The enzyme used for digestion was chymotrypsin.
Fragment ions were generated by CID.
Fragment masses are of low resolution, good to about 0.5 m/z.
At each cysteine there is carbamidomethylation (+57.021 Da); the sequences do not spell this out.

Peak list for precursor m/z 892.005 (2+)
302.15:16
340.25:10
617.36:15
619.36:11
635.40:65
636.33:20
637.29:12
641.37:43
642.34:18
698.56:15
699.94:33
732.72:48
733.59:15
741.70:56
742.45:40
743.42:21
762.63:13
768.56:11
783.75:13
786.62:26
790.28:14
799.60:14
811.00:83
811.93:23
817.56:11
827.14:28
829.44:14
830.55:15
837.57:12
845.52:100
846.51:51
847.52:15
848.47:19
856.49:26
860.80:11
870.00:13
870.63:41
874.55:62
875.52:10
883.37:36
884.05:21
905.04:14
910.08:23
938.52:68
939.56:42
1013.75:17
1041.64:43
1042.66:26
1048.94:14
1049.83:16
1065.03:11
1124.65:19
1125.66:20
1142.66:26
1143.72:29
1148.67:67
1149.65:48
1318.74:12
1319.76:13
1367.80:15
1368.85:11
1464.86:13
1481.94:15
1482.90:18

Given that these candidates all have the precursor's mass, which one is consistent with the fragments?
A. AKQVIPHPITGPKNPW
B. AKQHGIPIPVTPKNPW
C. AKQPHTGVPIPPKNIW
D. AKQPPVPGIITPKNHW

AKQHGIPIPVTPKNPW, candidate B. Matched b and y fragment ions: 11 for A, 16 for B, 3 for C and 2 for D.

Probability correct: 99%
Explained peaks:
mz,ion
302.15,y2
617.36,b6-H2O
635.40,b6
636.33,b6 13C
641.37,y5
642.34,y5 13C
741.70,b14²⁺
742.45,y6
743.42,y6 13C
817.56,a8
845.52,b8
846.51,b8 13C
856.49,y15²⁺
883.37,precursor-H2O²⁺
938.52,y8
939.56,y8 13C
1041.64,b10
1042.66,b10 13C
1124.65,b11-H2O
1125.66,b11-NH3
1142.66,b11
1148.67,y10
1149.65,y10 13C
1318.74,y12
1367.80,b13
1368.85,b13 13C
1464.86,b14-NH3
1481.94,b14